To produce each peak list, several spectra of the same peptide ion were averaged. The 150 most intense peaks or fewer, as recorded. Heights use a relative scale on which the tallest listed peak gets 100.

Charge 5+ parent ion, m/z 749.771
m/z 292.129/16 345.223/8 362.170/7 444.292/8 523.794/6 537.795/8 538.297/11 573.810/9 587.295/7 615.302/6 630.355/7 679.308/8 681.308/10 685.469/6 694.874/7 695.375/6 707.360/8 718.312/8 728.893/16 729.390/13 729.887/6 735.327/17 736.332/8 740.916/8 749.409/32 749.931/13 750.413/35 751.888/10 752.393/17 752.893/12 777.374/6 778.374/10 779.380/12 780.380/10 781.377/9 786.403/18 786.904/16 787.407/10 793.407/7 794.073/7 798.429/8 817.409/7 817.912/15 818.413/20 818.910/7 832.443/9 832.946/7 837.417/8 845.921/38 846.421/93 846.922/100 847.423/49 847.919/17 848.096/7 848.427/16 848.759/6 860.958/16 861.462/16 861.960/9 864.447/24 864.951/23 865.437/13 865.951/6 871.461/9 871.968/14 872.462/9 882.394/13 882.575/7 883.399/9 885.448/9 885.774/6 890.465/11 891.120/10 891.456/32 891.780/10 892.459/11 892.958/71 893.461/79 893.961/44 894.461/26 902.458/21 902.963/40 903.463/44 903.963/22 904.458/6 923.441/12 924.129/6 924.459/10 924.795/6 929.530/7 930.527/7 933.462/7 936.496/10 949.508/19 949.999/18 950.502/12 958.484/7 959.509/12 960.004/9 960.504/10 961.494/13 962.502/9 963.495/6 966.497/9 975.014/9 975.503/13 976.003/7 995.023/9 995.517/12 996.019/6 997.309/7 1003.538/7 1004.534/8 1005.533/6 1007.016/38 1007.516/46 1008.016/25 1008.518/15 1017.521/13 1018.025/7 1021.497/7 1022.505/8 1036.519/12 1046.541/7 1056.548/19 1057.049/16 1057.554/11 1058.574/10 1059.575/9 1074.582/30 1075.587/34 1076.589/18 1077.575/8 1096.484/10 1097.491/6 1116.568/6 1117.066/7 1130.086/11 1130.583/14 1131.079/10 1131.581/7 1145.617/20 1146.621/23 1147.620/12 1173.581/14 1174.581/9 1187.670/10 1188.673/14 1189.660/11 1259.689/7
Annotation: 818.413 [y7], 933.462 [y8], 1046.541 [y9], 523.794 [y9++], 1145.617 [y10], 902.458 [y16++], 966.497 [y17++], 1116.568 [y20++], 848.096 [y22+++], 891.120 [y23+++], 924.129 [y24+++], 1007.016 [y18-H2O++], 848.427 [y22+++ iso1], 848.759 [y22+++ iso2], 902.963 [y16++ iso1], 903.463 [y16++ iso2], 903.963 [y16++ iso3], 924.459 [y24+++ iso1], 924.795 [y24+++ iso2], 1007.516 [y18-H2O++ iso1], 1008.016 [y18-H2O++ iso2], 1008.518 [y18-H2O++ iso3], 1117.066 [y20++ iso1], 1146.621 [y10 iso1], 1147.620 [y10 iso2]
Leading candidate: LAAPSEYN[+0.9840]QVEYFSNVKPDLFADVIN[+0.9840]KFMAHGK
Probability correct: 75%
Other contenders: LAAPSEYNQVEYFSN[+0.9840]VKPDLFADVIN[+0.9840]KFMAHGK (confidence 10%)
Too few site-determining ions to place the modification firmly.
Protein match: Cytochrome bo(3) ubiquinol oxidase subunit 2 (cyoA, P0ABJ1)
Species: Escherichia coli

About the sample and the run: The origin of the sample is Escherichia coli. Fragmentation = HCD.